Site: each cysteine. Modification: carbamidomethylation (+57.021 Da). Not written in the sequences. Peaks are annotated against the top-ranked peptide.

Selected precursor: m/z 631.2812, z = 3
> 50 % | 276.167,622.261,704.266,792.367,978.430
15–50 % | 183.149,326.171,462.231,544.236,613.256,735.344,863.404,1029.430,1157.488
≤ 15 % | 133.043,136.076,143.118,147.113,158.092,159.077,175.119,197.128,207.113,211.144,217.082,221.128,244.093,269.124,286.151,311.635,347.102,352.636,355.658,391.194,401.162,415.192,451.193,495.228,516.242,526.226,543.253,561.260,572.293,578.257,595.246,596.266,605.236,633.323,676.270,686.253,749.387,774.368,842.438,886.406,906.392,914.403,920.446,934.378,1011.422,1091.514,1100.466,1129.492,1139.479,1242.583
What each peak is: 133.043 (imm(C(cam))); 158.092 (y1-NH3); 175.119 (y1); 183.149 (int(PL-CO)); 211.144 (int(PL)); 217.082 (int(DT)); 244.093 (int(DAG)); 269.124 (b2-NH3); 276.167 (y2); 286.151 (b2); 311.635 (y5++); 326.171 (int(PLD)); 347.102 (int(CAD)); 352.636 (b5++); 391.194 (y3); 401.162 (b6++); 415.192 (b3); 462.231 (y4); 516.242 (a4); 526.226 (b4-H2O); 544.236 (b4); 605.236 (y5-NH3); 622.261 (y5); 676.270 (a5); 686.253 (b5-H2O); 704.266 (b5); 735.344 (y6); 792.367 (y7); 863.404 (y8); 886.406 (a7); 914.403 (b7); 978.430 (y9); 1011.422 (b8-H2O); 1029.430 (b8); 1091.514 (y10); 1100.466 (b9); 1129.492 (a10); 1139.479 (b10-H2O); 1157.488 (b10)
Plausible peptides:
1. EREECPLDAGLCADTR, probability 99%
Formula: C74H122N24O30S2
Error: +0.9 ppm
Explained intensity: 82%
Neutral mass: 1890.822 Da
Residues whose order the peaks leave open: E1-R2

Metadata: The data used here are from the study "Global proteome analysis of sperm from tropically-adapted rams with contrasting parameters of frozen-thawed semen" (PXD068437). Species sampled: Ovis aries. Recorded for this sample: strain: hair sheep. Proteins were digested with trypsin. Mass spectrometer: Q Exactive Plus.